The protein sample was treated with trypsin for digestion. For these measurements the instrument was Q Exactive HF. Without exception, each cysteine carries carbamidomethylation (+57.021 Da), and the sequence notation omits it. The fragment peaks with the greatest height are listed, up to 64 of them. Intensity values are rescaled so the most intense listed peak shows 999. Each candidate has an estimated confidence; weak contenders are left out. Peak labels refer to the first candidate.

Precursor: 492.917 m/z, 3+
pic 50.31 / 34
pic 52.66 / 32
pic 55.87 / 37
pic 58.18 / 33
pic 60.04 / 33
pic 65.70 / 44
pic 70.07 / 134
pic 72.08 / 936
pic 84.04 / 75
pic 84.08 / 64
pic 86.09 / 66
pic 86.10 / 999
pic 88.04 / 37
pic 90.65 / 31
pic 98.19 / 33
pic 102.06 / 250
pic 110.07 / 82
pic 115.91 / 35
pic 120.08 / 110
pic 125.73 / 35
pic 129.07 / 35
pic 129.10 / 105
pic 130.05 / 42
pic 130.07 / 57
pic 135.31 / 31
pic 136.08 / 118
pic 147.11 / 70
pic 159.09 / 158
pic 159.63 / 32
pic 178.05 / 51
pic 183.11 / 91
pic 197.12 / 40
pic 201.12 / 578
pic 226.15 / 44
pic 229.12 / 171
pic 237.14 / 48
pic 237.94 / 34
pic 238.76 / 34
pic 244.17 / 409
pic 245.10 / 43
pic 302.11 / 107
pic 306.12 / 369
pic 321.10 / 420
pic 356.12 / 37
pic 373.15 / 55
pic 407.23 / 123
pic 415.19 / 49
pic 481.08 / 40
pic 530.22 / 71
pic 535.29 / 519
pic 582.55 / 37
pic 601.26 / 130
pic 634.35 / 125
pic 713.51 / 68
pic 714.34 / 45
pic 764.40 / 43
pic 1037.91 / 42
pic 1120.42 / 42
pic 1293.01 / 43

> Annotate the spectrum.
147.11 (y1 +K); 244.17 (y2 +P); 407.23 (y3 +Y); 535.29 (y5 +GA); 634.35 (y6 +V); 229.12 (b2 +DL); 415.19 (b3 +W); 530.22 (b4 +D); 601.26 (b5 +A); 714.34 (b6 +I); 129.10 (y1-H2O); 226.15 (y2-H2O); 88.04 (a1); 201.12 (a2); 129.07 (int(GA)); 302.11 (int(WD)); 373.15 (int(WDA)); 70.07 (Imm-P); 72.08 (Imm-V); 84.04 (Imm-E-H2O); 84.08 (Imm-K-NH3); 86.10 (Imm-L/I); 102.06 (Imm-E); 136.08 (Imm-Y); 159.09 (Imm-W)

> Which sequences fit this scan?
DLWDAIEVGAYPK, probability 0.99

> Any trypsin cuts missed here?
There are none.

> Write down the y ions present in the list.
y1, y2, y3, y5 and y6.

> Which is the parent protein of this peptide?
Catalase (CNAG_04981, J9VLB9), residues 275 to 287 (other genes whose proteins hold it: 1).

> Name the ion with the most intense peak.
m/z 86.10: Imm-L/I, the immonium ion of leucine or isoleucine.